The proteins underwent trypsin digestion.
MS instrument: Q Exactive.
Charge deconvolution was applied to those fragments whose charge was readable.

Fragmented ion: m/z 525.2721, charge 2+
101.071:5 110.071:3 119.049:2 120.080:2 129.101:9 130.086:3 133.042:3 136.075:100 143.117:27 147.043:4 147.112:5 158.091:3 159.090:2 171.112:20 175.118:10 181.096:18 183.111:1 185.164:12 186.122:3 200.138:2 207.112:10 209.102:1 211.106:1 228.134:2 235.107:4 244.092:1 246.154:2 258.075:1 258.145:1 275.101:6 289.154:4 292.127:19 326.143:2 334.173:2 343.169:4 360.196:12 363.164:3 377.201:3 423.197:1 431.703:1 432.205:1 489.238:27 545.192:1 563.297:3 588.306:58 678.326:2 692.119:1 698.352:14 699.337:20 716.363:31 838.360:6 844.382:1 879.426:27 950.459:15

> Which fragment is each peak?
101.07 → imm. Q
136.08 → imm. Y
143.12 → a2
158.09 → y1-NH3
171.11 → b2
175.12 → y1
200.14 → int(QV-CO)
207.11 → int(AY-CO)
228.13 → int(QV)
235.11 → int(AY)
244.09 → int(EN)
246.15 → y2
292.13 → int(YQ)
334.17 → b3
343.17 → y3-NH3
360.20 → y3
363.16 → int(AYQ)
431.70 → y7-NH3^2
489.24 → y4
588.31 → y5
698.35 → y6-H2O
699.34 → y6-NH3
716.36 → y6
879.43 → y7
950.46 → y8

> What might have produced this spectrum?
VAYQVENAR
Estimated confidence: 99%